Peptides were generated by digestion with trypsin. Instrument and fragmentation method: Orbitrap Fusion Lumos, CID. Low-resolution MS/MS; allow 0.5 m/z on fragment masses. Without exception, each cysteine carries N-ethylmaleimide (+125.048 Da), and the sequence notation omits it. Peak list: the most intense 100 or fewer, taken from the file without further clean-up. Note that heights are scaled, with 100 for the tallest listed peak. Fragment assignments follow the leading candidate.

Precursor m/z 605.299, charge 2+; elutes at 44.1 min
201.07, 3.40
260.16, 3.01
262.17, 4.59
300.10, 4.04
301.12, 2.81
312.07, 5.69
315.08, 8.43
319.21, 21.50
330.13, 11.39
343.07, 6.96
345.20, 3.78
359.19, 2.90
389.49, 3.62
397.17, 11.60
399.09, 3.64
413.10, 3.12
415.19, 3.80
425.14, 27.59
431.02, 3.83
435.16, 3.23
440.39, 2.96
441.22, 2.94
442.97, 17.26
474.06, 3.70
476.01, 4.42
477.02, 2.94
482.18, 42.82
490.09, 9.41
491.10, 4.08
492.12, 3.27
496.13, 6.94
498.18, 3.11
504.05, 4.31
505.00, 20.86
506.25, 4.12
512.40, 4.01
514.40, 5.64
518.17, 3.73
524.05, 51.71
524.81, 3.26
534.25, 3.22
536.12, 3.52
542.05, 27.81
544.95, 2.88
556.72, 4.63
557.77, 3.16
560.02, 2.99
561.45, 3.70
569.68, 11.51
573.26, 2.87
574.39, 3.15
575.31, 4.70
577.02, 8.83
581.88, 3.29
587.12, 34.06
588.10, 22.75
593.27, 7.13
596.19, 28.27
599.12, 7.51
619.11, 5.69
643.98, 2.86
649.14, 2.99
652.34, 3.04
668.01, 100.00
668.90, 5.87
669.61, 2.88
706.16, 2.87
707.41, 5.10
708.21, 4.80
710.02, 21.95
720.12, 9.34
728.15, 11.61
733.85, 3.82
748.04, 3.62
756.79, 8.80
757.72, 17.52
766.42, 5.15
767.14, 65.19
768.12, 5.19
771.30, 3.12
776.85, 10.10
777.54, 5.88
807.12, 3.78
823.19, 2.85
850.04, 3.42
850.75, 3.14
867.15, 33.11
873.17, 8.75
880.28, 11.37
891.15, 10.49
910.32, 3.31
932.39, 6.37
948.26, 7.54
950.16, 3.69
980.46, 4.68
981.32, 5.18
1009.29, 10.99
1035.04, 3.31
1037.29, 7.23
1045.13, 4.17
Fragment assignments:
m/z 425.14: b4-H2O
m/z 442.97: b4
m/z 482.18: y4
m/z 505.00: y8²⁺
m/z 524.05: b5-H2O
m/z 542.05: b5
m/z 596.19: precursor-H2O²⁺
m/z 668.01: y5
m/z 668.90: y5 isotope
m/z 728.15: b6
m/z 767.14: y6
m/z 768.12: y6 isotope
m/z 873.17: b7-H2O
m/z 880.28: y7
m/z 891.15: b7
m/z 948.26: b8
m/z 1009.29: y8
Interpretation: EAEIVWYGSR
Assignment confidence: near certain, 99%
Modified residues: none; Molecular formula: C55H80N14O17; Calculated mass: 1208.5826 Da; Matched intensity: 47%; Bond coverage: 7 of 9; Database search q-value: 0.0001